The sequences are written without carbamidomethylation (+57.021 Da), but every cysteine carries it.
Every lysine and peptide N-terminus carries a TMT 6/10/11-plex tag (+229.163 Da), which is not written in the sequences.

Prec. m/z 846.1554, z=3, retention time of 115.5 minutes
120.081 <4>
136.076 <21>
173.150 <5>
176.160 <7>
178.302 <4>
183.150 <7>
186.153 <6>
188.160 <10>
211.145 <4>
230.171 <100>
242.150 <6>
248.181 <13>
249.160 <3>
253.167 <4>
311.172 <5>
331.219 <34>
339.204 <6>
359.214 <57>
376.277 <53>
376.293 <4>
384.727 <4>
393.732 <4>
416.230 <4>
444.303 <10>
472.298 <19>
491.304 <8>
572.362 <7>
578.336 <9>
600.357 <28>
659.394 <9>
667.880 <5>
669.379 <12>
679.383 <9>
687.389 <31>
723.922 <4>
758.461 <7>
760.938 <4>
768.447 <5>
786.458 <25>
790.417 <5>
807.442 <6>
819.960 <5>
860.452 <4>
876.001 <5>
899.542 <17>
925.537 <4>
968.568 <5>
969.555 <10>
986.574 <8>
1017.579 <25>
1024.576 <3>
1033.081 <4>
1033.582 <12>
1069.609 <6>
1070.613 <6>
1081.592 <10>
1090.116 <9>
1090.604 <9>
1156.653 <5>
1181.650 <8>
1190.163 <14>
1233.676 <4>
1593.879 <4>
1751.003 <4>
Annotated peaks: 376.277 y1 +K, 491.304 y2 +D, 578.336 y3 +S, 679.383 y4 +T, 807.442 y5 +Q, 1017.579 y7 +PL, 1751.003 y13, 876.001 y13^2, 925.537 y14^2 +V, 1033.081 y16^2 +QS, 359.214 b1 +E, 472.298 b2 +L, 600.357 b3 +Q, 687.389 b4 +S, 786.458 b5 +V, 899.542 b6 +L, 986.574 b7 +S, 790.417 y5-17, 1156.653 y8-17, 1024.576 y16-17^2, 669.379 b4-18, 768.447 b5-18, 968.568 b7-18, 969.555 b7-17, 1069.609 b8-18, 331.219 a1, 444.303 a2, 572.362 a3, 659.394 a4, 758.461 a5, 183.150 int. PL-28, 211.145 int. PL, 242.150 int. LQ, 339.204 int. PLQ, 136.076 Y immonium, 230.171 cleaved tag, 1070.613 b8-18 M+1
Sequence: ELQSVLSTYLRPLQTSDK (confidence 0.99)
Modifications: only the fixed ones | Formula: C107[13C]8H192N26[15N]2O35 | Calculated monoisotopic mass: 2535.4314 Da | Precursor mass error: +5.1 ppm | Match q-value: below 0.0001 | Source protein: Rho guanine nucleotide exchange factor 7 (Arhgef7, Q9ES28) | Position in protein: 268-285 | Protein's organism: Mus musculus | Measured neutral mass: 2535.444 Da | Order taken from the database: T8-R11, P12-L13

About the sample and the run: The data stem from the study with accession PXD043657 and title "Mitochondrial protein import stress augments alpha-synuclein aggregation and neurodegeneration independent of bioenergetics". Taxonomy: Mus musculus. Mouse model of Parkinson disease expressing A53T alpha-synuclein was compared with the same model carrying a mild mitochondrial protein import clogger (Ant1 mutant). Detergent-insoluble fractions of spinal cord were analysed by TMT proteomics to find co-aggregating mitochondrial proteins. Recorded for this sample: material: spinal cord, Triton X-100 insoluble fraction; extract: 0.5% Triton X-100 insoluble fraction. Proteins were proteolysed with trypsin. Tandem mass spectra were obtained on Orbitrap Fusion Lumos.